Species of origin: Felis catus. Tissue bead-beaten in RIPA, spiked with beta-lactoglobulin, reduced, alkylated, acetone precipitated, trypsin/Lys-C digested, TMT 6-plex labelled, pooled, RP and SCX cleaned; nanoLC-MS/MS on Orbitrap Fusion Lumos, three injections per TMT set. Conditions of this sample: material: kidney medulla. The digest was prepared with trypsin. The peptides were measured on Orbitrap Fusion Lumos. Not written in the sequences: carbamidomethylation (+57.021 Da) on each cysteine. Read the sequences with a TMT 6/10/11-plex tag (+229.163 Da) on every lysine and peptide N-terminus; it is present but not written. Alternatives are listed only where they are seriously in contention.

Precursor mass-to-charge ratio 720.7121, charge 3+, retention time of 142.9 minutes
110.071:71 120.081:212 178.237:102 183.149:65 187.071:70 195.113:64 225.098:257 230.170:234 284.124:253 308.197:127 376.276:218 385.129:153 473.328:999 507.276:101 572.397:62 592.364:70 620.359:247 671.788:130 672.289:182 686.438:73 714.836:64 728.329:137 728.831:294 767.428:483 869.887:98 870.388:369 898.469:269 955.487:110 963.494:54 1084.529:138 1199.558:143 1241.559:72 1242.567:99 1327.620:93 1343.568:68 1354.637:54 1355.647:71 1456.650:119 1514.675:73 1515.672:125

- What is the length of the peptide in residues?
  It contains 14 residues.

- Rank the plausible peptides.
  {"YNLFMGEDQFNVPK": "99%"}

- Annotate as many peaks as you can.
  376.276 = y1, 473.328 = y2, 572.397 = y3, 686.438 = y4, 507.276 = b2, 620.359 = b3, 767.428 = b4, 898.469 = b5, 955.487 = b6, 1084.529 = b7, 1199.558 = b8, 1327.620 = b9, 592.364 = a3, 187.071 = int. GE, 120.081 = F immonium, 230.170 = intact tag

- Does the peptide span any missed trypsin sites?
  No missed sites.

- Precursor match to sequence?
  The computed m/z is 720.7115; the error is therefore +0.8 ppm.

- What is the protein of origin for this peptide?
  Pantetheinase (VNN1, A0ABI7XC02), residues 218 to 231.

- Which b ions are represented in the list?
  b2, b3, b4, b5, b6, b7, b8 and b9.